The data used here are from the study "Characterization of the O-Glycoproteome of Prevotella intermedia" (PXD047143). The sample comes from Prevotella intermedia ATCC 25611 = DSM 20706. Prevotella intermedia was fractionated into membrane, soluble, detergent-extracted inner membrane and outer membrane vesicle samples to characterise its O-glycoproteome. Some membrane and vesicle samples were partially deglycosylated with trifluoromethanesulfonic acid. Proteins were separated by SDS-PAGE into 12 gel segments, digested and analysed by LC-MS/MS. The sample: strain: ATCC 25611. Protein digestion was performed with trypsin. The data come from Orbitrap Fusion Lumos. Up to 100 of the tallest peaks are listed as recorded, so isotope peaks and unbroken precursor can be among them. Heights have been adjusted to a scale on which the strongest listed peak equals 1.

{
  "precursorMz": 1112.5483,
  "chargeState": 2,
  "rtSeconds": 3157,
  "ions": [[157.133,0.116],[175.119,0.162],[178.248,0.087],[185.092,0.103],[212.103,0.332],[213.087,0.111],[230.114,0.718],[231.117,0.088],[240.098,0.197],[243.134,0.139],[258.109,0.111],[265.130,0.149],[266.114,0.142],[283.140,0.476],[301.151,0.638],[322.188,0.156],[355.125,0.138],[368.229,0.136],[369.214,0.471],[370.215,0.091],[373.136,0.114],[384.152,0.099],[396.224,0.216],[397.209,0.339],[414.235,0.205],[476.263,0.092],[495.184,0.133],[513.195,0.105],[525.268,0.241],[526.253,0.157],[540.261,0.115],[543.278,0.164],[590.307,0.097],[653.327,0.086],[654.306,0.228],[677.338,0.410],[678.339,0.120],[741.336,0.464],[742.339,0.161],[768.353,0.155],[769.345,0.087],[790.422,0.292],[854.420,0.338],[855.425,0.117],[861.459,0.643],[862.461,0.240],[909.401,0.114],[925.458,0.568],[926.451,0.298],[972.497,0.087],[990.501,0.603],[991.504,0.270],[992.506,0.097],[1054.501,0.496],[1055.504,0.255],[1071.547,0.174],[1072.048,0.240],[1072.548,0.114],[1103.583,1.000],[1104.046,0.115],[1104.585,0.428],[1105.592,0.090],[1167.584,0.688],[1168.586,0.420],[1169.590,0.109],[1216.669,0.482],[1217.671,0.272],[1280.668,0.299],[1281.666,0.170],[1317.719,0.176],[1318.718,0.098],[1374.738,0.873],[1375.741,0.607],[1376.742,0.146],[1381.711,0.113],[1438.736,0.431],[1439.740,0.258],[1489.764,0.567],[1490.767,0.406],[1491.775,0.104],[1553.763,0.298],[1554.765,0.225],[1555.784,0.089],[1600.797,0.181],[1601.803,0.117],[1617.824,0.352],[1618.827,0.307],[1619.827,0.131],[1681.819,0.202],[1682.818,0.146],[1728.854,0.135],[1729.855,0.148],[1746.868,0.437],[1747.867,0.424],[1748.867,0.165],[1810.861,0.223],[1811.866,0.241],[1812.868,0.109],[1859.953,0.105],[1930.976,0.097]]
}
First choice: QTAIEQDGTILEALSNAM[+15.9949]FR, probability 0.99
Bond coverage: 17 of 19; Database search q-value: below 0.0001; Measured neutral mass: 2223.082 Da
Annotated peaks:
  175.119 y1
  322.188 y2
  540.261 y4
  654.306 y5
  741.336 y6
  854.420 y7
  925.458 y8
  1054.501 y9
  1167.584 y10
  1280.668 y11
  1381.711 y12
  1438.736 y13
  1553.763 y14
  1681.819 y15
  1810.861 y16
  230.114 b2
  301.151 b3
  414.235 b4
  543.278 b5
  476.263 y4-CH4SO
  590.307 y5-CH4SO
  677.338 y6-CH4SO
  790.422 y7-CH4SO
  861.459 y8-CH4SO
  990.501 y9-CH4SO
  1103.583 y10-CH4SO
  1216.669 y11-CH4SO
  1317.719 y12-CH4SO
  1374.738 y13-CH4SO
  1489.764 y14-CH4SO
  1617.824 y15-CH4SO
  1746.868 y16-CH4SO
  1859.953 y17-CH4SO
  212.103 b2-H2O
  213.087 b2-NH3
  283.140 b3-H2O
  396.224 b4-H2O
  397.209 b4-NH3
  525.268 b5-H2O
  526.253 b5-NH3
  653.327 b6-H2O
  768.353 b7-H2O
  769.345 b7-NH3
  1104.046 p-NH3 2+
  240.098 int EQ-H2O
  243.134 int IE
  258.109 int EQ
  355.125 int EQD-H2O
  373.136 int EQD
  231.117 b2 isotope
  678.339 y6-CH4SO isotope
  742.339 y6 isotope
  855.425 y7 isotope
  862.461 y8-CH4SO isotope
  991.504 y9-CH4SO isotope
  992.506 y9-CH4SO 2nd isotope
  1055.504 y9 isotope
  1104.585 y10-CH4SO isotope
  1105.592 y10-CH4SO 2nd isotope
  1168.586 y10 isotope
  1169.590 y10 2nd isotope
  1217.671 y11-CH4SO isotope
  1281.666 y11 isotope
  1318.718 y12-CH4SO isotope
  1375.741 y13-CH4SO isotope
  1376.742 y13-CH4SO 2nd isotope
  1439.740 y13 isotope
  1490.767 y14-CH4SO isotope
  1491.775 y14-CH4SO 2nd isotope
  1554.765 y14 isotope
  1618.827 y15-CH4SO isotope
  1619.827 y15-CH4SO 2nd isotope
  1682.818 y15 isotope
  1747.867 y16-CH4SO isotope
  1748.867 y16-CH4SO 2nd isotope
  1811.866 y16 isotope
  1812.868 y16 2nd isotope